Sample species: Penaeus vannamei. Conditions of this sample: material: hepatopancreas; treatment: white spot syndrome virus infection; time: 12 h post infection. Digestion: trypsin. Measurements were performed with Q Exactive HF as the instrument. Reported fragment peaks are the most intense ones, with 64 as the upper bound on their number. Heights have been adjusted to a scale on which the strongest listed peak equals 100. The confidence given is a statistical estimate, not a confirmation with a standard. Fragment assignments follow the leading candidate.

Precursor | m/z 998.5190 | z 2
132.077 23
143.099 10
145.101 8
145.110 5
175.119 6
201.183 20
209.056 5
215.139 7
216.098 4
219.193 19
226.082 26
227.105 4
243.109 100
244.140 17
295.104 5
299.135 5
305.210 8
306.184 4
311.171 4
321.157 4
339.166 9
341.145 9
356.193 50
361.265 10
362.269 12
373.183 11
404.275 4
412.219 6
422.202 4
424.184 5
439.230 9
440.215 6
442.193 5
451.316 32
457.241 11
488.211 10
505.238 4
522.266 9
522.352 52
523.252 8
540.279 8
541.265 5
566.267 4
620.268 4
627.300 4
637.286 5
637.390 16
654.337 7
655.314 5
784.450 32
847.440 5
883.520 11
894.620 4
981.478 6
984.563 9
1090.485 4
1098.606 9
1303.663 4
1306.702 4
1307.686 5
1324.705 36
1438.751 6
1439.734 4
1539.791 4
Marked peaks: internal LT at 215.139, internal TN at 216.098, b2-17 at 226.082, b2 at 243.109, whole tag at 305.210, b3-17 at 339.166, internal NPE at 341.145, b3 at 356.193, b4-18 at 439.230, b4-17 at 440.215, internal TNPE at 442.193, y1 at 451.316, b4 at 457.241, y2 at 522.352, b5-18 at 540.279, b5-17 at 541.265, y3 at 637.390, y9-17(2+) at 654.337, b6-17 at 655.314, y4 at 784.450, y5 at 883.520, y6 at 984.563, y7 at 1098.606, y9-18 at 1306.702, y9-17 at 1307.686, y9 at 1324.705, y10 at 1438.751, y11 at 1539.791
Proposed peptide: NQLTTNPENTVFDAK[+304.2054] (high)
PTMs: an iTRAQ 8-plex tag on K15
Formula: C79[13C]7H138N23[15N]O30
Calculated monoisotopic mass: 1995.0216 Da
Intensity explained: 65%
Bond coverage: 12 of 14
Measured neutral mass: 1995.023 Da
Residues whose order the peaks leave open: N1-Q2, P7-E8